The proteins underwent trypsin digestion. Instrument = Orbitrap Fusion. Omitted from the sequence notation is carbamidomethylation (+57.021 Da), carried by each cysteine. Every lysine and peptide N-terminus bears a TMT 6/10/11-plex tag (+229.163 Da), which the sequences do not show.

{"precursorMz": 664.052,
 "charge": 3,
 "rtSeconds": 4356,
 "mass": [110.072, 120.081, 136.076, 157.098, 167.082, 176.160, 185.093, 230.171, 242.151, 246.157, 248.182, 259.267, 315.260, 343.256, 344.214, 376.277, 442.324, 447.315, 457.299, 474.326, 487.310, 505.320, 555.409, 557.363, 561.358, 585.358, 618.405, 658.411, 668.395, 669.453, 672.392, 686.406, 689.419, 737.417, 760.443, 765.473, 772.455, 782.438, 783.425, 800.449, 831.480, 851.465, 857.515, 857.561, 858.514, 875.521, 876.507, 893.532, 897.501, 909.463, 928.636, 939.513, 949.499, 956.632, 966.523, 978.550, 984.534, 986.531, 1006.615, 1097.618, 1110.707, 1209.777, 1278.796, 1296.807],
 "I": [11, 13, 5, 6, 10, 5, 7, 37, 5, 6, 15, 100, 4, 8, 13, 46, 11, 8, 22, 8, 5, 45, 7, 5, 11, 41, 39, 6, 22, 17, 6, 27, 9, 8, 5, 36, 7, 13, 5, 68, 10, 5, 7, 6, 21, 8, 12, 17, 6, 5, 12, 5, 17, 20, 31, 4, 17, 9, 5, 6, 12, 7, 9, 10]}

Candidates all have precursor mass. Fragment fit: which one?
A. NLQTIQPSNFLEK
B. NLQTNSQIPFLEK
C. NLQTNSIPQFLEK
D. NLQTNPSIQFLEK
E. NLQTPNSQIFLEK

Candidate D, NLQTNPSIQFLEK.

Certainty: 99%
Ion assignments: {"y1+": 376.277, "y2+": 505.320, "y3+": 618.405, "y4+": 765.473, "y5+": 893.532, "y6+": 1006.615, "b1+": 344.214, "b2+": 457.299, "b3+": 585.358, "b4+": 686.406, "b5+": 800.449, "b6+": 897.501, "b7+": 984.534, "b8+": 1097.618, "y2-H2O+": 487.310, "y5-H2O+": 875.521, "y5-NH3+": 876.507, "b4-H2O+": 668.395, "b5-H2O+": 782.438, "b5-NH3+": 783.425, "b7-H2O+": 966.523, "a3+": 557.363, "a4+": 658.411, "a5+": 772.455, "int. PS-CO": 157.098, "int. PS-H2O": 167.082, "int. PS": 185.093, "int. LQ": 242.151, "immonium F": 120.081, "intact tag": 230.171}